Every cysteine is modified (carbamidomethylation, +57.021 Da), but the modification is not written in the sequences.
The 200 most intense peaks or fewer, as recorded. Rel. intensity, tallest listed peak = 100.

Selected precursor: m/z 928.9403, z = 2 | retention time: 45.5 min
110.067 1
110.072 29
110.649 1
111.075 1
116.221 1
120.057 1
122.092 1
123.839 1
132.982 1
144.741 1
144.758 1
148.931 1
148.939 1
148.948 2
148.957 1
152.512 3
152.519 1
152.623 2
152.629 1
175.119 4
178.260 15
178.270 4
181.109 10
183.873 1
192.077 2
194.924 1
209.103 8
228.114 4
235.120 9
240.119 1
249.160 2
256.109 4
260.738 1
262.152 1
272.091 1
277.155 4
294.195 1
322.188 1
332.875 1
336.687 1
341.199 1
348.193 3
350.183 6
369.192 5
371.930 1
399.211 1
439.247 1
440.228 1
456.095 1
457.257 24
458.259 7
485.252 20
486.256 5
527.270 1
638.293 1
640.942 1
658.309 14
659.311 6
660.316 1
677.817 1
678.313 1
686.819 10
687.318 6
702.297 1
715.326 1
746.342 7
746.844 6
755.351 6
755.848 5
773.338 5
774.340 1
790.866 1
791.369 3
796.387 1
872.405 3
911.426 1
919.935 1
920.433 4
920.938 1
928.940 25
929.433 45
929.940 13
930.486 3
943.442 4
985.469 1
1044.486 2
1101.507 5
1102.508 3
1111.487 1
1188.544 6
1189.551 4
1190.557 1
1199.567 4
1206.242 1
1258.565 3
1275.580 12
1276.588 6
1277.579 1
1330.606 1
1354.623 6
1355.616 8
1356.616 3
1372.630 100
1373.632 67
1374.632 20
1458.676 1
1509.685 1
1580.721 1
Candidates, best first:
* YLAHPSSGTAVDMQHSR | near certain, 99%
Modifications: none; Elemental formula: C78H121N25O26S; Monoisotopic mass: 1855.8635 Da; Matched intensity: 77%; Bond coverage: 15 of 16; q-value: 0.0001; Protein match: diguanylate cyclase (RHE_CH04102, Q2K2U1); Order not shown by the fragments: Y1-L2
Peaks accounted for: 1372.630 [y13] | 1373.632 [y13 M+1] | 110.072 [imm. H] | 928.940 [precursor²⁺] | 457.257 [a4] | 485.252 [b4] | 1374.632 [y13 M+2] | 658.309 [y5] | 1275.580 [y12] | 686.819 [y13²⁺] | 181.109 [int. AH-CO] | 235.120 [int. HP] | 209.103 [int. AH] | 1355.616 [y13-NH3] | 746.342 [y14-H2O²⁺] | 458.259 [a4 M+1] | 1354.623 [y13-H2O] | 687.318 [y13²⁺ M+1] | 659.311 [y5 M+1] | 1276.588 [y12 M+1] | 1188.544 [y11] | 755.351 [y14²⁺] | 746.844 [y14-H2O²⁺ M+1] | 1101.507 [y10] | 486.256 [b4 M+1] | 755.848 [y14²⁺ M+1] | 773.338 [y6] | 277.155 [b2] | 943.442 [y8] | 920.433 [precursor-NH3²⁺] | 175.119 [y1] | 1199.567 [b12] | 1189.551 [y11 M+1] | 1356.616 [y13-NH3 M+1] | 1102.508 [y10 M+1] | 348.193 [b3] | 872.405 [y7] | 249.160 [a2] | 1044.486 [y9] | 920.938 [precursor-NH3²⁺ M+1] | 262.152 [y2] | 919.935 [precursor-H2O²⁺] | 1580.721 [y15] | 1509.685 [y14] | 399.211 [y3] | 790.866 [y15²⁺] | 774.340 [y6 M+1] | 638.293 [y12²⁺] | 678.313 [y13-H2O²⁺ M+1] | 677.817 [y13-H2O²⁺] | 660.316 [y5 M+2] | 1190.557 [y11 M+2] | 322.188 [int. LAH] | 1458.676 [b14] | 1330.606 [b13] | 527.270 [y4] | 985.469 [b10] | 111.075 [imm. H M+1]

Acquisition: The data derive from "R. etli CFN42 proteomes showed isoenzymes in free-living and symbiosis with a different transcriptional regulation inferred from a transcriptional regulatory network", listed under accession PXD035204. The sample analysed here came from Rhizobium etli CFN 42. Sample conditions: strain: CFN42; material: free-living cells; setting: free-living culture; time: 6 h growth; medium: minimal medium with ammonium chloride and succinate. The protease here was trypsin. Precursors were fragmented using HCD; instrument: LTQ.